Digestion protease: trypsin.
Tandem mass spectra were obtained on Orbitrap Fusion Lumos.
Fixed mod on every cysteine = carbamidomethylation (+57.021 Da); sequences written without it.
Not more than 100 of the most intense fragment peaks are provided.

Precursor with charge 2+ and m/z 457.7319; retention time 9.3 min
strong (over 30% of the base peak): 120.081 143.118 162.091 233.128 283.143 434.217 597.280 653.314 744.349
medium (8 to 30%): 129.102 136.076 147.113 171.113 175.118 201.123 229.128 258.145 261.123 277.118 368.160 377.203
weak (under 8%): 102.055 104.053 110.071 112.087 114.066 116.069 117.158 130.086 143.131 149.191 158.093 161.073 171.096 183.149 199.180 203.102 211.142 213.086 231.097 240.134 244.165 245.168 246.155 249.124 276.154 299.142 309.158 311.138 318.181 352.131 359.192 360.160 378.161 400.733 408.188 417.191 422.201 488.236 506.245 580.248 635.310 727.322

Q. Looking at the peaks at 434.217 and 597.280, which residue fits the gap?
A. The interval measures 163.063 and matches tyrosine (Y), residue mass 163.063.

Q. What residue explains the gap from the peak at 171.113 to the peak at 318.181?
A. The gap is 147.068, which matches phenylalanine (F), residue mass 147.068.

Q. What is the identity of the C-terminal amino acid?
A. Arginine, i.e. R.

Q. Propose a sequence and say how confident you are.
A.
* GIFYGMAR, probability 99%

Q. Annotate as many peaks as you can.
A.
imm. M: 104.053
imm. R-NH3: 112.087
imm. F: 120.081
imm. Y: 136.076
a2+: 143.118
y1-NH3+: 158.093
b2+: 171.113
y1+: 175.118
y2-NH3+: 229.128
y2+: 246.155
internal FY-CO: 283.143
y5++: 299.142
internal FY: 311.138
b3+: 318.181
internal YGM: 352.131
internal FYG: 368.160
y4-NH3+: 417.191
y4+: 434.217
y5-NH3+: 580.248
y5+: 597.280
y6-NH3+: 727.322
y6+: 744.349

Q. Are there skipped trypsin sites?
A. The peptide contains none.